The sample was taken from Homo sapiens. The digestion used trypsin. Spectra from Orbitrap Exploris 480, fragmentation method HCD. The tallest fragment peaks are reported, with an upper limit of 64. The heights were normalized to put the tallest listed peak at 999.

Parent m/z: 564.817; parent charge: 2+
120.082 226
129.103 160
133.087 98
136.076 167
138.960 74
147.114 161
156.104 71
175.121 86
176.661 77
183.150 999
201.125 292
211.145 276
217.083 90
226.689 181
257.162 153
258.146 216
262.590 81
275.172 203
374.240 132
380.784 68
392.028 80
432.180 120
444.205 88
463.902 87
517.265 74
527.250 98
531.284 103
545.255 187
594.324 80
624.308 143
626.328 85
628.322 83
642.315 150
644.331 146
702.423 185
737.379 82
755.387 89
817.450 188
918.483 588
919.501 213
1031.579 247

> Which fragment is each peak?
147.114 y1 +K; 275.172 y2 +Q; 374.240 y3 +V; 702.423 y6 +SQI; 817.450 y7 +D; 918.483 y8 +T; 1031.579 y9 +L; 211.145 b2 +PL; 642.315 b6; 755.387 b7 +I; 129.103 y1-H2O; 257.162 y2-H2O; 258.146 y2-NH3; 624.308 b6-H2O; 737.379 b7-H2O; 183.150 a2; 217.083 int. TD

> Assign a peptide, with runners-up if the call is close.
PLTDSQIVQK, probability 99%